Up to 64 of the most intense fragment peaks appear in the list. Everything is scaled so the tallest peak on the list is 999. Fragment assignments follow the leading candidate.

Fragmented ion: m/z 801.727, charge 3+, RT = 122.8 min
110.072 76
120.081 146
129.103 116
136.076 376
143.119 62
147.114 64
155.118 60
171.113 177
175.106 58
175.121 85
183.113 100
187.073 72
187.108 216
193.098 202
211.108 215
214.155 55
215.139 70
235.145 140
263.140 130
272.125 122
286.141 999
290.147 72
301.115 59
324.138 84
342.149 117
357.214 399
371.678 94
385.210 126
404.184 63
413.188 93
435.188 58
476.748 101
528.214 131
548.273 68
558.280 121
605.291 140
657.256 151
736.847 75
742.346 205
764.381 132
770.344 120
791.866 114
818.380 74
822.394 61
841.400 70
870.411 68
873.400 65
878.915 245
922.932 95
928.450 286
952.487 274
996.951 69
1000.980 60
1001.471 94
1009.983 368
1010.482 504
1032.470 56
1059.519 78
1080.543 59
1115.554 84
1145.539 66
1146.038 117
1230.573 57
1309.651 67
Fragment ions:
  175.11 y2 +GV
  1080.54 y10
  1309.65 y13 +GTA
  764.38 y15++ +AF
  878.92 y17++ +ND
  928.45 y18++ +V
  1009.98 y19++ +Y
  1059.52 y20++ +V
  1145.54 y22++ +GD
  171.11 b2 +LG
  286.14 b3 +D
  385.21 b4 +V
  548.27 b5 +Y
  870.41 y17-NH3++
  1000.98 y19-H2O++
  1001.47 y19-NH3++
  143.12 a2
  357.21 a4
  187.07 int. DA
  235.15 int. VY-CO
  263.14 int. VY
  272.13 int. GDV
  301.12 int. NDA
  435.19 int. GDVY
  110.07 H immonium
  120.08 F immonium
  136.08 Y immonium
  1010.48 y19++ M+1
  1146.04 y22++ M+1
Candidate sequences:
1) LGDVYVNDAFGTAHRAHSSMVGV: very likely, 90%
PTMs: none
Formula: C104H159N31O33S
Calculated monoisotopic mass: 2402.1437 Da
Stretches of unproven order: N7-D8, A9-F10, G11-A13, H14-V21, G22-V23

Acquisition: The sample is from Homo sapiens. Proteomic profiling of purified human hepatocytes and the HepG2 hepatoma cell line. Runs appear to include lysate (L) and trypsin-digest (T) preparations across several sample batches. Experimental condition: method: Q Exactive, LC-MS/MS. Peptides were fragmented with HCD.